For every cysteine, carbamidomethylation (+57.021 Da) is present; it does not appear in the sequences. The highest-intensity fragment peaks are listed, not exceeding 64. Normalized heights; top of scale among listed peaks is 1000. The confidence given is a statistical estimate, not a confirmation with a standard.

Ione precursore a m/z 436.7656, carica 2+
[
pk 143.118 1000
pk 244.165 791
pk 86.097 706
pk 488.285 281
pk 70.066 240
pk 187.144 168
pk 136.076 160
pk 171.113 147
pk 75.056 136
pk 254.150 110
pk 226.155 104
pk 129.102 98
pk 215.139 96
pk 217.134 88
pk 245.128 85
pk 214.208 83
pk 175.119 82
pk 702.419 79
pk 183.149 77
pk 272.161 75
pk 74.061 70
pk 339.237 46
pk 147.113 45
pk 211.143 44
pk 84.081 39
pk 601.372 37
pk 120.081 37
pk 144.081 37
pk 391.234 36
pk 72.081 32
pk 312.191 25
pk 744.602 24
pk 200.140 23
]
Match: GITLPFPK (high)
Modified residues: none
Chemical formula: C43H69N9O10
Calculated monoisotopic mass: 871.5167 Da
Precursor error: -0.1 ppm
Bonds covered: 6 of 7
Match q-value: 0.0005
Species: Dreissena polymorpha
Measured neutral mass: 871.517 Da
Residues the ladder does not order: G1-I2
Matched peaks: 70.066 -> Imm-P | 74.061 -> Imm-T | 84.081 -> Imm-K-NH3 | 86.097 -> Imm-L/I | 120.081 -> Imm-F | 129.102 -> y(1)-H2O | 143.118 -> a(2) | 147.113 -> y(1) | 171.113 -> b(2) | 183.149 -> internal LP-CO | 187.144 -> internal IT-CO | 211.143 -> internal LP | 215.139 -> internal IT | 217.134 -> internal PF-CO | 226.155 -> y(2)-H2O | 244.165 -> y(2) | 245.128 -> internal PF | 254.150 -> b(3)-H2O | 272.161 -> b(3) | 312.191 -> internal TLP | 391.234 -> y(3) | 488.285 -> y(4) | 601.372 -> y(5) | 702.419 -> y(6)

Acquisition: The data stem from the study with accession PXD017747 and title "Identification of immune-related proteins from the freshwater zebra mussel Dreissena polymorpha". The sample material stems from Dreissena polymorpha. Hemolymph centrifuged into hemocytes (Tri-reagent extraction) and plasma (acetone precipitation); short SDS-PAGE migration, single band, trypsin digestion; nanoLC C18 90 min gradient, Q Exactive HF data-dependent Top20, spectral counting. Proteins were cut into peptides with trypsin. The mass spectrometer was Q Exactive HF.